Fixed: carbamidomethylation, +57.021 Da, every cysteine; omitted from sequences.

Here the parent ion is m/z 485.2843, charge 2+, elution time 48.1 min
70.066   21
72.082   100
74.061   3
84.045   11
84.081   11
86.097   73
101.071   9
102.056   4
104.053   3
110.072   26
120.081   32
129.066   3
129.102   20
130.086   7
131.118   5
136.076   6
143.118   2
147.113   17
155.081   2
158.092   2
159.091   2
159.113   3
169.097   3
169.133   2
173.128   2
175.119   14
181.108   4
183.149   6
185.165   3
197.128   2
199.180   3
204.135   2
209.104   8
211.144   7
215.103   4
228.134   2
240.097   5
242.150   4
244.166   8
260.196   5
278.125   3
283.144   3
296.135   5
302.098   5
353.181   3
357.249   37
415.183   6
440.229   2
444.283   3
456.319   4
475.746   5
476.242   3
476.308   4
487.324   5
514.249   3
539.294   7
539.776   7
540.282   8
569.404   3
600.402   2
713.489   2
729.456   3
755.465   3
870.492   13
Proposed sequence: VDGELVPLK
Est. probability: 99%
Mods: none | Elemental formula: C44H76N10O14 | Mass error: -0.2 ppm | Share of listed intensity explained: 62% | Backbone bonds with an ion: 7 of 8 | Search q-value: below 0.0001 | Precursor neutral mass: 968.554 Da | Order taken from the database: G3-E4
Fragment ions:
147.11  y(1)+
260.20  y(2)+
357.25  y(3)+
456.32  y(4)+
569.40  y(5)+
755.47  y(7)+
870.49  y(8)+
215.10  b(2)+
514.25  b(5)+
129.10  y(1)-H2O+
130.09  y(1)-NH3+
169.13  internal-VP-CO
183.15  internal-PL-CO
197.13  internal-VP
211.14  internal-PL
302.10  internal-DGE
415.18  internal-DGEL
70.07  imm P
72.08  imm V
84.05  imm E-H2O
84.08  imm K-NH3
86.10  imm L/I
102.06  imm E

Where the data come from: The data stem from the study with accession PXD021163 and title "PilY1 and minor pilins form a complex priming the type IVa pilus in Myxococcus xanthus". The origin of the sample is Myxococcus xanthus DK 1622. Recorded for this sample: strain: DK1622 derivative. Protein digestion was performed with trypsin. The mass spectrometer was Q Exactive.